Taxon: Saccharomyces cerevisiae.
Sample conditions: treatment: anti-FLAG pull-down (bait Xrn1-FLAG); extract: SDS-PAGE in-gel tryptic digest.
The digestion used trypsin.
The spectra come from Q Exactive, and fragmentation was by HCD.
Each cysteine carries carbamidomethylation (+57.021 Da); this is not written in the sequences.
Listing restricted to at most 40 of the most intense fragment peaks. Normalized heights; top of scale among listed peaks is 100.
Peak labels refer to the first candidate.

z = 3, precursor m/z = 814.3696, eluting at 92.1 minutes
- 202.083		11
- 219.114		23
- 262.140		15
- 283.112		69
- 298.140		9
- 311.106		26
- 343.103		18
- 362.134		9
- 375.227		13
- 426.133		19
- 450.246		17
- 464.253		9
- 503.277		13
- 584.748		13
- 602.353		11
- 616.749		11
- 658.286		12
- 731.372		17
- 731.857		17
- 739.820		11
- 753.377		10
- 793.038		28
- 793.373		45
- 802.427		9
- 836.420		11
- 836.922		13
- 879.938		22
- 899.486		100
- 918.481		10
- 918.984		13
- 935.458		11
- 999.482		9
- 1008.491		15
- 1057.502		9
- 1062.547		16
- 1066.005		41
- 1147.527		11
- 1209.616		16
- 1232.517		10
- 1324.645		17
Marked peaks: y(2) 262.140 | y(3) 375.227 | y(4) 503.277 | y(5) 602.353 | y(7) 802.427 | y(8) 899.486 | y(8) 2+ 450.246 | y(9) 1062.547 | y(10) 1209.616 | y(11) 1324.645 | y(14) 2+ 836.420 | y(15) 2+ 879.938 | y(17) 2+ 1008.491 | y(18) 2+ 1066.005 | y(19) 2+ 1147.527 | b(2) 311.106 | b(3) 426.133 | b(10) 2+ 616.749 | y(16)-NH3 2+ 935.458 | y(17)-H2O 2+ 999.482 | b(3)-CH4SO 362.134 | a(2) 283.112 | precursor-CH4SO 3+ 793.038 | int(PAE) 298.140 | precursor-CH4SO 3+ M+1 793.373 | y(14) 2+ M+1 836.922
Best match: M[Oxidation]YDEQSPIHDFYPAEVQLDK, probability 99%
Modifications: oxidation on M1
Monoisotopic mass: 2440.0893 Da
Error: -1.0 ppm
Share of listed intensity explained: 76%
Organism: Saccharomyces cerevisiae
Precursor neutral mass: 2440.087 Da
Cleavage: one end was not made by the enzyme